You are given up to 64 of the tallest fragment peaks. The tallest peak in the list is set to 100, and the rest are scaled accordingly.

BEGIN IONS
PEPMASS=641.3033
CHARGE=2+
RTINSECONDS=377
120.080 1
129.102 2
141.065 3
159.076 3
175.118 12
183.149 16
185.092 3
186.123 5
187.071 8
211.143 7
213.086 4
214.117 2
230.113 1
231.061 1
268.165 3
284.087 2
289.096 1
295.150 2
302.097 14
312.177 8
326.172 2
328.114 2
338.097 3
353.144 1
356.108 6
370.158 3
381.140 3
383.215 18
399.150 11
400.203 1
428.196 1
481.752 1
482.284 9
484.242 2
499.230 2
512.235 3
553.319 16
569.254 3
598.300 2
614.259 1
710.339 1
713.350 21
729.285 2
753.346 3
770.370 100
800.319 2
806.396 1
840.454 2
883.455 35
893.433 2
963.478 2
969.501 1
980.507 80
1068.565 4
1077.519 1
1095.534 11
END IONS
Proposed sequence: ADDPLGC[+57.0215]AVAHR (99%)
PTMs: carbamidomethylation on C7
Elemental formula: C52H84N18O18S
Theoretical neutral mass: 1280.5932 Da
Bonds covered: 10 of 11
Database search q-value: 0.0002
Measured neutral mass: 1280.592 Da
What each peak is:
770.370 y7
980.507 y9
883.455 y8
713.350 y6
383.215 y3
183.149 PL-CO internal
553.319 y5
302.097 b3
175.118 y1
399.150 b4
1095.534 y10
482.284 y4
312.177 y2
187.071 b2
211.143 PL internal
213.086 DP internal
753.346 y7-NH3
268.165 PLG internal
159.076 a2
185.092 DP-CO internal
569.254 b6
512.235 b5
381.140 b4-H2O
328.114 DDP internal
729.285 b7
484.242 a5
963.478 y9-NH3
326.172 DPL internal
284.087 b3-H2O
295.150 y2-NH3
499.230 PLGC[+57.0215]A internal
800.319 b8
598.300 PLGC[+57.0215]AV internal
231.061 DD internal
428.196 PLGC[+57.0215] internal
1077.519 y10-H2O
289.096 GC[+57.0215]A internal

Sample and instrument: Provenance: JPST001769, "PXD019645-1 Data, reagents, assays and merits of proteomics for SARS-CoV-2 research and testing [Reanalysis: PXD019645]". Proteins were digested with trypsin. MS/MS acquired on Orbitrap Fusion Lumos.